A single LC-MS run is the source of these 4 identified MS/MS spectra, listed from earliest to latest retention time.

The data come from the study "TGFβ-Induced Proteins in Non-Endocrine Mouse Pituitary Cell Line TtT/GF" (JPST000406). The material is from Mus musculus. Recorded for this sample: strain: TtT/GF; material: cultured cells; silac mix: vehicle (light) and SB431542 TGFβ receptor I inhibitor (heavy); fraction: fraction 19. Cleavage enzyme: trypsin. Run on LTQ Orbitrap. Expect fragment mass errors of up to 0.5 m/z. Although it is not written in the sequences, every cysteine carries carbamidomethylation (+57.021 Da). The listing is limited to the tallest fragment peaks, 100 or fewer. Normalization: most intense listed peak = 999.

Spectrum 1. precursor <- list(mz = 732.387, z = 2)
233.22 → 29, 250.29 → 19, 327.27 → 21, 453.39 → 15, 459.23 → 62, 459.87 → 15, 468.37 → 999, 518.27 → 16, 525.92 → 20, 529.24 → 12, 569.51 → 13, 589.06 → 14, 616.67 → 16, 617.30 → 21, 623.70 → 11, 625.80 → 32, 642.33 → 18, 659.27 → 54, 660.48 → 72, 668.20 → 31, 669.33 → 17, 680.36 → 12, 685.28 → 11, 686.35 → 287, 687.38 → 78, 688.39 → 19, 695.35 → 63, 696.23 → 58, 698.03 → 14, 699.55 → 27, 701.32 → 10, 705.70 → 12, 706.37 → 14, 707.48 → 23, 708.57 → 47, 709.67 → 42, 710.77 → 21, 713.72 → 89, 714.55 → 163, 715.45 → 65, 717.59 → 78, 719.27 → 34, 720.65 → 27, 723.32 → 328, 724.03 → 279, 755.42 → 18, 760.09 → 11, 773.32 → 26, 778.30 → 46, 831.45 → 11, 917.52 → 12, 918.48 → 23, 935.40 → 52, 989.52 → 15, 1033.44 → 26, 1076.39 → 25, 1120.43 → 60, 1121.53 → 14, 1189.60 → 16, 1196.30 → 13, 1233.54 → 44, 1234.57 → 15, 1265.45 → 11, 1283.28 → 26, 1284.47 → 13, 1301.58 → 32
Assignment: NVLSDSR[+6.0201]PASYSR[+6.0201] - 99%
Theoretical neutral mass: 1462.7567 Da
Matched intensity: 53%
Residues the ladder does not order: N1-V2, S6-R7, P8-R13
Labelled peaks: [(468.37, "y_8++"), (723.32, "prec-H2O++"), (686.35, "y_6"), (687.38, "y_6 13C"), (1120.43, "y_10-NH3"), (935.40, "y_8"), (778.30, "b_7"), (1233.54, "y_11-NH3"), (625.80, "y_11++"), (668.20, "y_6-H2O"), (327.27, "b_3"), (525.92, "y_9++"), (1234.57, "y_11-NH3 13C"), (1121.53, "y_10-NH3 13C")]

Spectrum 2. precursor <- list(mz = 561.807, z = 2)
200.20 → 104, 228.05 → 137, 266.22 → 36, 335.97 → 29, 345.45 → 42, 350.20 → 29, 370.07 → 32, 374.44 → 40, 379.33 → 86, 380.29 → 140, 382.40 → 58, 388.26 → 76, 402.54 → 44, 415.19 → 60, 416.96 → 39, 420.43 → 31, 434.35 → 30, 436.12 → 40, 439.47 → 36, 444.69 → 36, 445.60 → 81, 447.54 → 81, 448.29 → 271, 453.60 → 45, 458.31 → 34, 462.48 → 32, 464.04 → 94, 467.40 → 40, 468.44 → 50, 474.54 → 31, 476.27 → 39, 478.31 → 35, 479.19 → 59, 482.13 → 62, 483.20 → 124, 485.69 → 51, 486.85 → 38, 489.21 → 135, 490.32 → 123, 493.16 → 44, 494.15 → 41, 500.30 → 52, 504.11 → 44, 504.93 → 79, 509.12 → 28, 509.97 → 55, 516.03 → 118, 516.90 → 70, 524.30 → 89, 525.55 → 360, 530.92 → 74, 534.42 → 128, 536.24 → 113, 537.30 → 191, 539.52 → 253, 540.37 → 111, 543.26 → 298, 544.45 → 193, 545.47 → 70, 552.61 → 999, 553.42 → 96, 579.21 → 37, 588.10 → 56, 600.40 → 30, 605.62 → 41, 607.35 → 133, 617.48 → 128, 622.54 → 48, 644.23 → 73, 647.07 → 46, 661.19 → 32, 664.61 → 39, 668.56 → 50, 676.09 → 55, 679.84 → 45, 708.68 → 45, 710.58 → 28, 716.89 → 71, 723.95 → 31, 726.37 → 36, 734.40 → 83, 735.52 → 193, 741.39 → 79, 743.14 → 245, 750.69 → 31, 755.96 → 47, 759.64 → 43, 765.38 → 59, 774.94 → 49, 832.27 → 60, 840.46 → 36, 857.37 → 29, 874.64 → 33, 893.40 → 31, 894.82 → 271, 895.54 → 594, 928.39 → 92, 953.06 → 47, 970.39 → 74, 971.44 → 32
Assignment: NICQQVNIK[+6.0201] - 99%
Theoretical neutral mass: 1121.5959 Da
Matched intensity: 36%
Residues the ladder does not order: N1-I2
Labelled peaks: [(552.61, "prec-H2O++"), (895.54, "y_7"), (448.29, "y_7++"), (743.14, "b_6"), (735.52, "y_6"), (380.29, "y_3"), (228.05, "b_2"), (607.35, "y_5"), (516.03, "b_4"), (200.20, "a_2"), (388.26, "b_3"), (970.39, "b_8"), (644.23, "b_5"), (266.22, "y_2"), (726.37, "b_6-NH3"), (370.07, "b_3-H2O"), (971.44, "b_8 13C"), (857.37, "b_7")]

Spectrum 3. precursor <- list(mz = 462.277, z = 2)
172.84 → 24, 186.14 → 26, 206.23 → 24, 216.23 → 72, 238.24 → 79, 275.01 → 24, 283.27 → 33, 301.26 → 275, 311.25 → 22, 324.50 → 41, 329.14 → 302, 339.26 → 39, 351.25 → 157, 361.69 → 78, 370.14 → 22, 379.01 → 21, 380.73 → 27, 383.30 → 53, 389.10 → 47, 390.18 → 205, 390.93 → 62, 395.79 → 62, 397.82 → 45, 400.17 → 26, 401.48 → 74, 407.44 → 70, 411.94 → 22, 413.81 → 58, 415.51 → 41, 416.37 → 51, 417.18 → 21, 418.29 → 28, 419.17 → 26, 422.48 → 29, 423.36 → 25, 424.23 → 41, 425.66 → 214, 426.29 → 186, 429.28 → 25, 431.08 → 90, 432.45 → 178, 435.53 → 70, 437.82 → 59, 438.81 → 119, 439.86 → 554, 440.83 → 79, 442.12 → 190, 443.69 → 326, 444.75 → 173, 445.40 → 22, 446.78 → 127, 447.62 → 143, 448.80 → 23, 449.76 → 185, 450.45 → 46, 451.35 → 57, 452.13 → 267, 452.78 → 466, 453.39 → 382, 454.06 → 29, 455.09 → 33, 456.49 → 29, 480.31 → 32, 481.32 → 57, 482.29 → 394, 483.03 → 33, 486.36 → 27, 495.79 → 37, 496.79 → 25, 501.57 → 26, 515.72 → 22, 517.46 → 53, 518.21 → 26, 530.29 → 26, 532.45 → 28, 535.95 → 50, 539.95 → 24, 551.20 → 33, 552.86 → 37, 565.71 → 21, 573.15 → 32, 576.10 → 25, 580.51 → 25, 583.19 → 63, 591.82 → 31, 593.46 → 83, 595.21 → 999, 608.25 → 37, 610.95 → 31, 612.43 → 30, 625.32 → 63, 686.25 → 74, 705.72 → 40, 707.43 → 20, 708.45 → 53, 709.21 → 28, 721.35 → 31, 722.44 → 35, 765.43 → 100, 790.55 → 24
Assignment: TGGIIMLGR[+6.0201] - 99%
Theoretical neutral mass: 922.5366 Da
Matched intensity: 30%
Residues the ladder does not order: T1-G2, L7-R9
Labelled peaks: [(595.21, "y_5"), (452.78, "prec-H2O++"), (482.29, "y_4"), (329.14, "b_4"), (442.12, "b_5"), (351.25, "y_3"), (765.43, "y_7"), (708.45, "y_6"), (424.23, "b_5-H2O")]

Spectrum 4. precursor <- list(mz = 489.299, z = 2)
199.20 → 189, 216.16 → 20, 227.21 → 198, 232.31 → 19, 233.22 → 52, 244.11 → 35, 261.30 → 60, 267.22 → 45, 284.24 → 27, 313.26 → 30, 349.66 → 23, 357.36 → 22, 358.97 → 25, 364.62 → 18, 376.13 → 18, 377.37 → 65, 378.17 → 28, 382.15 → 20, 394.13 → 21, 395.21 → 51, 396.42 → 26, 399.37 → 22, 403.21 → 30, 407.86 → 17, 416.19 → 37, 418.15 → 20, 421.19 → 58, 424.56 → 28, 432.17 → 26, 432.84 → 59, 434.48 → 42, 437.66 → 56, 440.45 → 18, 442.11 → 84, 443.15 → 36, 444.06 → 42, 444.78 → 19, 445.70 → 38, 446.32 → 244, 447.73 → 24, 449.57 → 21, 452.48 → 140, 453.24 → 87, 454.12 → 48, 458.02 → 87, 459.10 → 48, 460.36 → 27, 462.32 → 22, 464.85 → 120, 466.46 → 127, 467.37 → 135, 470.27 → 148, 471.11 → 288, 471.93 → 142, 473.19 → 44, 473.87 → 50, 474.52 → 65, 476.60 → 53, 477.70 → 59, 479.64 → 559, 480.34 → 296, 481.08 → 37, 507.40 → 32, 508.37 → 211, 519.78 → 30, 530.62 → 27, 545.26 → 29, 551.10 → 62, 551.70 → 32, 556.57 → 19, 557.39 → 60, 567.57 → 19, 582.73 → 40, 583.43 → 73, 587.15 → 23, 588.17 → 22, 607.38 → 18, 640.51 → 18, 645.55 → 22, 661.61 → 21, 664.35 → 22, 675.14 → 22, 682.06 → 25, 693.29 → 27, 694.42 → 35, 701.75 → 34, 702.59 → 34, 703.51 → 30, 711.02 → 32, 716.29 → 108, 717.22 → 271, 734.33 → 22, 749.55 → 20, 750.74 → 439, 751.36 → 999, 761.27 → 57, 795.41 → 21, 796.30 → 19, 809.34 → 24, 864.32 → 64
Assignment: LLGWIQNK[+6.0201] - 99%
Theoretical neutral mass: 976.5801 Da
Matched intensity: 30%
Residues the ladder does not order: N7-K8
Labelled peaks: [(751.36, "y_6"), (480.34, "prec-H2O++"), (508.37, "y_4"), (227.21, "b_2"), (199.20, "a_2"), (470.27, "b_4"), (583.43, "b_5"), (395.21, "y_3"), (267.22, "y_2"), (284.24, "b_3")]